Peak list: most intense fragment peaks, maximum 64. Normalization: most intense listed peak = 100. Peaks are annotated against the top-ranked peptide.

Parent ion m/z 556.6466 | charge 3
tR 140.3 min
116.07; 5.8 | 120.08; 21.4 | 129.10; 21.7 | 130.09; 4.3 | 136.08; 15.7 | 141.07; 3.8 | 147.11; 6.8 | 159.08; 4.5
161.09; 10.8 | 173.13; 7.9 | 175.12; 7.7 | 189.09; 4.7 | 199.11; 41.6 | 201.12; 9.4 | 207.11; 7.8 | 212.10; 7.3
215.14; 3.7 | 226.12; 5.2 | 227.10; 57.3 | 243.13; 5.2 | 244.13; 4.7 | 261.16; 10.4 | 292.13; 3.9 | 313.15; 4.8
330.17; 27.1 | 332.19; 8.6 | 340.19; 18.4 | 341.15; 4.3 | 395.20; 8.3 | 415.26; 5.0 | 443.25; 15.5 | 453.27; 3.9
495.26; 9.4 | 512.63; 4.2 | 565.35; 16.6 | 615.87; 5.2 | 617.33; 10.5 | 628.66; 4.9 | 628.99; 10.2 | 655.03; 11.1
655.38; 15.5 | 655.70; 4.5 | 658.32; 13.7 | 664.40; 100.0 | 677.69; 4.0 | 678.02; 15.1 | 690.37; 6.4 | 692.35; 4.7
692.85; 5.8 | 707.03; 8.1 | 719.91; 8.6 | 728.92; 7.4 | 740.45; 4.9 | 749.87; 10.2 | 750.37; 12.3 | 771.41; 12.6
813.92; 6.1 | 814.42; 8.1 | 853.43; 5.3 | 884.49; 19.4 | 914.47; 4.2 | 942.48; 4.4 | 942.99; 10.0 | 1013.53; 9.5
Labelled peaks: 175.12 [y(1) +R] | 565.35 [y(9)^2] | 615.87 [y(10)^2 +T] | 664.40 [y(11)^2 +P] | 728.92 [y(12)^2 +E] | 212.10 [b(3) +GGP] | 341.15 [b(4) +E] | 719.91 [y(12)-18^2] | 313.15 [a(4)] | 120.08 [immonium F]
Possible identities:
- GGPEPTPLVQTFLRR 90%
Molecular formula: C75H122N22O21 | Calculated monoisotopic mass: 1666.9155 Da | Error: +1.5 ppm | Protein's organism: Mus musculus | Order not fixed by the main ion series: G1-P3, P7-R14

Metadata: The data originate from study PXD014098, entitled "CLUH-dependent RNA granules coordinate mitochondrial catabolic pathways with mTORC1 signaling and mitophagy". Material from Mus musculus was analysed. Sample conditions: material: primary hepatocytes; genotype: liver-specific Cluh knockout. Digested with trypsin. Acquired on Q Exactive with HCD.